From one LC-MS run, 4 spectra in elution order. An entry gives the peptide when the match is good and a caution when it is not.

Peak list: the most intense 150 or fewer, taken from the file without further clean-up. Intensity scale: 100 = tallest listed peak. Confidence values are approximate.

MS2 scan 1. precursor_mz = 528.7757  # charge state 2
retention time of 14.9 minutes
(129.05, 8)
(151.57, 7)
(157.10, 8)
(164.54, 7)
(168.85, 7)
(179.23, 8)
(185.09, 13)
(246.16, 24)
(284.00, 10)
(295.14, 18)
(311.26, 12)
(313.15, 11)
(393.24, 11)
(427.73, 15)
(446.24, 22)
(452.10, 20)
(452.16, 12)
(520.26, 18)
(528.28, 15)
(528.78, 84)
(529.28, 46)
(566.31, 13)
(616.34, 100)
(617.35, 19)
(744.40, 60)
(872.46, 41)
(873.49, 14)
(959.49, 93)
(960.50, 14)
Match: PSQQGLAEAR (near certain)
Matched intensity: 78%
Residues whose order the peaks leave open: G5-L6, A7-E8, A9-R10
Peak labels:
a2	157.10
b2	185.09
y2	246.16
b3-H2O	295.14
b3	313.15
y8-H2O 2+	427.73
y4	446.24
precursor-NH3 2+	520.26
precursor 2+	528.78
precursor 2+ isotope	529.28
y6	616.34
y7	744.40
y8	872.46
y9	959.49
y9 isotope	960.50

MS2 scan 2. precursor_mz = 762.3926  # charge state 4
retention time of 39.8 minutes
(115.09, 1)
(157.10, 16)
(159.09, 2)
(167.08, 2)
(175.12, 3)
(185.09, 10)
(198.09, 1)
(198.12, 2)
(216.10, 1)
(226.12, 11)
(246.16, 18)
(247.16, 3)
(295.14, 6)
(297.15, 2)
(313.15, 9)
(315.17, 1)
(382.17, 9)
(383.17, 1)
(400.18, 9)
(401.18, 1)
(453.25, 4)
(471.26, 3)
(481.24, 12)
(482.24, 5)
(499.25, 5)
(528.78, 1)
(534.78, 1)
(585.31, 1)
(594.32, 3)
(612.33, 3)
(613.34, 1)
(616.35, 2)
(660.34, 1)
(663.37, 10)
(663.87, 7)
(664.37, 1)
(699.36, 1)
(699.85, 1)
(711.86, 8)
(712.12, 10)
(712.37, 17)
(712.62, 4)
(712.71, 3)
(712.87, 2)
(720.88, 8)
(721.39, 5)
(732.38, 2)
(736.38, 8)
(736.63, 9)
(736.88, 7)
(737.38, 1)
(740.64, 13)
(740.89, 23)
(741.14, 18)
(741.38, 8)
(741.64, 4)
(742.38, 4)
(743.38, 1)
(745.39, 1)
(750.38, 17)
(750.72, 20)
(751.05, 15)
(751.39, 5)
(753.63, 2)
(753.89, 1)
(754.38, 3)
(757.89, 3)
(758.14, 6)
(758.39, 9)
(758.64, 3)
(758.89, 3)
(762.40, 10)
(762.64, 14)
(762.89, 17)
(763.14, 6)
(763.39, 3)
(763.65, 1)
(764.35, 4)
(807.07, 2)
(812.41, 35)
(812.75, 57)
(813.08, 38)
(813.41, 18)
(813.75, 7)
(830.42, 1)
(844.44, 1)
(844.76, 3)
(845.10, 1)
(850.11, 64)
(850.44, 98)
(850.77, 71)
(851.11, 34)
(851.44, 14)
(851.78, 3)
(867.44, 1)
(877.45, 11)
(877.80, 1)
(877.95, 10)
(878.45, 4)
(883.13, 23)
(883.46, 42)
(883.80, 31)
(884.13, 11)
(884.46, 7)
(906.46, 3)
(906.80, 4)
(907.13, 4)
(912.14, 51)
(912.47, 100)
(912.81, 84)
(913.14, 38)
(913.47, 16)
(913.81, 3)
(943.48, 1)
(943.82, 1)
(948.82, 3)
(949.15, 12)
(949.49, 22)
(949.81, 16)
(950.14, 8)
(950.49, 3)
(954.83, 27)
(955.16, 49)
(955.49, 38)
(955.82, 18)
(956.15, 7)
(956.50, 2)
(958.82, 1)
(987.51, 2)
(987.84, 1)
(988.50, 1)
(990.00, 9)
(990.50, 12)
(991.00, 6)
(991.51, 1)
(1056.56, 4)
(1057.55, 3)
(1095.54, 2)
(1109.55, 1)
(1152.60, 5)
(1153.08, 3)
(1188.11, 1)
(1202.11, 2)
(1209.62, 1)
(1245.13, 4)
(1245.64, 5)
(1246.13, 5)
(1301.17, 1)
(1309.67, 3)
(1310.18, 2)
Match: SPQSVLWNRPQPSEDRLPSQQGLAEAR (near certain)
Matched intensity: 78%
Residues whose order the peaks leave open: P10-Q11, P12-E14, P18-Q21, G22-L23, A24-E25
Peak labels:
a2	157.10
imm. W	159.09
b2-H2O	167.08
y1	175.12
b2	185.09
int QS-H2O	198.09
int PQ-CO	198.12
int QS	216.10
int PQ	226.12
y2	246.16
y2 isotope	247.16
b3-H2O	295.14
int QSV-H2O	297.15
b3	313.15
int QSV	315.17
b4-H2O	382.17
b4-H2O isotope	383.17
b4	400.18
b4 isotope	401.18
a5	471.26
b5-H2O	481.24
b5-H2O isotope	482.24
b5	499.25
y10 2+	528.78
b9 2+	534.78
y11 2+	585.31
b6-H2O	594.32
b6	612.33
b6 isotope	613.34
y6	616.35
y18 3+	660.34
y12 2+	663.37
y12 2+ isotope	663.87
y12 2+ 2nd isotope	664.37
y13-H2O 2+	711.86
y19 3+	712.37
y19 3+ isotope	712.71
y13 2+	720.88
y13 2+ isotope	721.39
y26 4+	740.64
y26 4+ isotope	740.89
y26 4+ 2nd isotope	741.14
y26 4+ 3rd isotope	741.38
y20 3+	750.38
y20 3+ isotope	750.72
y20 3+ 2nd isotope	751.05
y20 3+ 3rd isotope	751.39
precursor-H2O 4+	757.89
precursor-NH3 4+	758.14
precursor-NH3 4+ isotope	758.39
precursor-NH3 4+ 2nd isotope	758.64
precursor-NH3 4+ 3rd isotope	758.89
precursor 4+	762.40
precursor 4+ isotope	762.64
precursor 4+ 2nd isotope	762.89
precursor 4+ 3rd isotope	763.14
y21 3+	812.41
y21 3+ isotope	812.75
y21 3+ 2nd isotope	813.08
y21 3+ 3rd isotope	813.41
y22 3+	850.11
y22 3+ isotope	850.44
y22 3+ 2nd isotope	850.77
y22 3+ 3rd isotope	851.11
y16 2+	877.45
y16 2+ isotope	877.95
y16 2+ 2nd isotope	878.45
y23 3+	883.13
y23 3+ isotope	883.46
y23 3+ 2nd isotope	883.80
y23 3+ 3rd isotope	884.13
a8	884.46
y24 3+	912.14
b8	912.47
b8 isotope	913.47
y25 3+	954.83
y25 3+ isotope	955.16
y25 3+ 2nd isotope	955.49
y25 3+ 3rd isotope	955.82
b17-NH3 2+	987.51
y18 2+	990.00
y18 2+ isotope	990.50
y18 2+ 2nd isotope	991.00
y18 2+ 3rd isotope	991.51
y10	1056.56
y11-NH3	1152.60
y21-NH3 2+	1209.62
b23 2+	1301.17

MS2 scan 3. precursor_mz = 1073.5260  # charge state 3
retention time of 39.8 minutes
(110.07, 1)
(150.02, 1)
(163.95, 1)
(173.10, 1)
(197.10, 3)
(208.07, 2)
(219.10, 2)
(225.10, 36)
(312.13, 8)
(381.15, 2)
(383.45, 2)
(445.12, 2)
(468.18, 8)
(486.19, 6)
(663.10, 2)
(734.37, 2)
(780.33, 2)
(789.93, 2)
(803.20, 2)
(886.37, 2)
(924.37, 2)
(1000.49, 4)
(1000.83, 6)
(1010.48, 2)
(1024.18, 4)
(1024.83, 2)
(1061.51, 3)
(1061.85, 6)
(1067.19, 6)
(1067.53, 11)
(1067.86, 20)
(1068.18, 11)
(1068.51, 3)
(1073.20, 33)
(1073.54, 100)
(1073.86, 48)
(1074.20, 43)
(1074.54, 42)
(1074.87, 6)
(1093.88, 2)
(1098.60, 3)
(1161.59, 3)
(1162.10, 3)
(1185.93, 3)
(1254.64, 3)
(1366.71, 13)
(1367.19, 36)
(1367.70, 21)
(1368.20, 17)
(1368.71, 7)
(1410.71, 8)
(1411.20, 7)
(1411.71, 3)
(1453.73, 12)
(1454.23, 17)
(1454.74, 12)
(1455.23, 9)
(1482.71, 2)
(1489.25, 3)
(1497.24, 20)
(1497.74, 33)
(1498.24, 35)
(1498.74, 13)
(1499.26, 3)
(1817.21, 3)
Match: SHSSSPQSVLWNRPQPSEDRLPSQQGLAE with an M+1 precursor (toss-up)
Peak labels:
imm. H	110.07
a2	197.10
y2	219.10
b2	225.10
b3	312.13
b4-H2O	381.15
b5-H2O	468.18
b5	486.19
b8-H2O	780.33
b10	1010.48
precursor-H2O 3+	1067.19
precursor-H2O 3+ isotope	1067.53
precursor-H2O 3+ 2nd isotope	1067.86
precursor-H2O 3+ 3rd isotope	1068.18
precursor 3+	1073.20
precursor 3+ isotope	1073.54
y10	1098.60
y24 2+	1366.71
y26 2+	1453.73
y26 2+ isotope	1454.23
y26 2+ 2nd isotope	1454.74
y26 2+ 3rd isotope	1455.23
y27 2+	1497.24
y27 2+ isotope	1497.74
y27 2+ 2nd isotope	1498.24
y27 2+ 3rd isotope	1498.74

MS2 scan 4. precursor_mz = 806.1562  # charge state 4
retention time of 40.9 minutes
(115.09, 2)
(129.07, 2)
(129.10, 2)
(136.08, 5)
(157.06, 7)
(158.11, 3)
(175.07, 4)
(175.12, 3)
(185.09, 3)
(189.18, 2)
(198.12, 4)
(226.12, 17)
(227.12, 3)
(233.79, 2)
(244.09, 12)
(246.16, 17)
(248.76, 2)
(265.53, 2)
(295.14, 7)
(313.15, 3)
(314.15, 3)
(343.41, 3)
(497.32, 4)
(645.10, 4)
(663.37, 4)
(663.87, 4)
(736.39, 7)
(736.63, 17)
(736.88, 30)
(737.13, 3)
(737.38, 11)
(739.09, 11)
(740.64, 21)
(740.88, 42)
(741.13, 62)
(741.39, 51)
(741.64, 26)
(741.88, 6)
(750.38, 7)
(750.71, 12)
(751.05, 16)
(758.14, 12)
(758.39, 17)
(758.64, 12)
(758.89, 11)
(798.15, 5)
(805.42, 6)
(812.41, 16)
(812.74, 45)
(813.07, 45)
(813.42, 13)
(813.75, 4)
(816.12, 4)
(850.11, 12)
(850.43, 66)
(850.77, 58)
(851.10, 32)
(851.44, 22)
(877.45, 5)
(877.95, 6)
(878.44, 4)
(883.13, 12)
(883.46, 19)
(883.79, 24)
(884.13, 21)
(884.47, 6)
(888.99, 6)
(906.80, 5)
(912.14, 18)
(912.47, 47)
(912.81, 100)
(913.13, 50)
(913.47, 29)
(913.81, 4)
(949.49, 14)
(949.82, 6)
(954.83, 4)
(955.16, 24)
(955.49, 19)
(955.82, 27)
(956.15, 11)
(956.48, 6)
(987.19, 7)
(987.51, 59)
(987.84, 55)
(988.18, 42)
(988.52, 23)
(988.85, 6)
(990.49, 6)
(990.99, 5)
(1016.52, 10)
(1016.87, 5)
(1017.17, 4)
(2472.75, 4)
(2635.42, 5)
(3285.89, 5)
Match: SSSPQSVLWNRPQ[+0.9840]PSEDRLPSQQGLAEAR (toss-up) or SSSPQSVLWN[+0.9840]RPQPSEDRLPSQQGLAEAR (long shot) or SSSPQ[+0.9840]SVLWNRPQPSEDRLPSQQGLAEAR (long shot) or SSSPQSVLWNRPQPSEDRLPSQ[+0.9840]QGLAEAR (long shot)
The peaks do not settle the modification site.
Peak labels for the leading candidate:
b2-H2O	157.06
b2	175.07
y1	175.12
b3-H2O	244.09
y2	246.16
int SPQ-H2O	295.14
int SPQ	313.15
y12 2+	663.37
y12 2+ isotope	663.87
y26 4+	740.88
y26 4+ isotope	741.13
y26 4+ 2nd isotope	741.39
y26 4+ 3rd isotope	741.64
y20 3+	750.71
y20 3+ isotope	751.05
y21 3+	812.74
y21 3+ isotope	813.07
y21 3+ 2nd isotope	813.42
y21 3+ 3rd isotope	813.75
y22 3+	850.43
y22 3+ isotope	850.77
y22 3+ 2nd isotope	851.10
y22 3+ 3rd isotope	851.44
y16 2+	877.45
y16 2+ isotope	877.95
y24 3+	912.47
y24 3+ isotope	912.81
y24 3+ 2nd isotope	913.13
y24 3+ 3rd isotope	913.47
y25 3+	955.16
y25 3+ isotope	955.49
y25 3+ 2nd isotope	955.82
y25 3+ 3rd isotope	956.15
y26 3+	987.51
y18 2+	990.49
y18 2+ isotope	990.99

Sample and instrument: Taxon: Homo sapiens. Note that fragmentation was by HCD.